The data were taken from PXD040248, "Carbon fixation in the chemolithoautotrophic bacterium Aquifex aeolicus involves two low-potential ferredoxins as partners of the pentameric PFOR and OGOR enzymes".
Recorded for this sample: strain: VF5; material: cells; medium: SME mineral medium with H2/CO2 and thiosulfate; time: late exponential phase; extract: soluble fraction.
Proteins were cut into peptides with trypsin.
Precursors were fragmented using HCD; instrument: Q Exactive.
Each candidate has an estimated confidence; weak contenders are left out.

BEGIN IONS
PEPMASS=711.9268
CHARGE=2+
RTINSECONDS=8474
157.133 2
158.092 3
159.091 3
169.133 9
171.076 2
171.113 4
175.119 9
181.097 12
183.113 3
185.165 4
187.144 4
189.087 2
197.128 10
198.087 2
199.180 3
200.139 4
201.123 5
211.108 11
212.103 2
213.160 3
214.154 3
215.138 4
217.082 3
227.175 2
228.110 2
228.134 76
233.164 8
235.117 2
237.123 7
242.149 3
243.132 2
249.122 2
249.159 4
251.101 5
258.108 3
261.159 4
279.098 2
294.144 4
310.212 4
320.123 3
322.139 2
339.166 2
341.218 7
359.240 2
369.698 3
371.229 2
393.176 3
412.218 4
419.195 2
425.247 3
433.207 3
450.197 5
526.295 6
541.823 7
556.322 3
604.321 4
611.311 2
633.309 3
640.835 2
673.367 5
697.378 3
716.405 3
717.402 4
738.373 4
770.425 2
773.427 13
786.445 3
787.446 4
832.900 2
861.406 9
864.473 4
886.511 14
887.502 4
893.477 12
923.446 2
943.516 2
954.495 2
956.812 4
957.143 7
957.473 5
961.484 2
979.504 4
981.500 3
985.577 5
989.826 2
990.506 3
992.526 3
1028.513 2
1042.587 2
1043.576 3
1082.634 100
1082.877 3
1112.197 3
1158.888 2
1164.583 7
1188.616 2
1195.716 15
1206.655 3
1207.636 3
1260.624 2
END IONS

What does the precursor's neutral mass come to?
Evaluating 2 × (m/z − 1.00728) gives 1421.839 Da.

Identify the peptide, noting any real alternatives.
VQIPVLGWIIER
Confidence: 99%

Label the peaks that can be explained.
y1-NH3 158.092; immonium W 159.091; internal-PV-CO 169.133; internal-LG 171.113; y1 175.119; internal-VL-CO 185.165; internal-PV 197.128; internal-II-CO 199.180; a2 200.139; b2-NH3 211.108; internal-VL 213.160; internal-QI-CO 214.154; internal-IE-CO 215.138; internal-II 227.175; b2 228.134; internal-QI 242.149; internal-IE 243.132; internal-IPV 310.212; b3 341.218; y9^2 541.823; y5 716.405; y6 773.427; y7 886.511; y8 985.577; y9 1082.634; y10 1195.716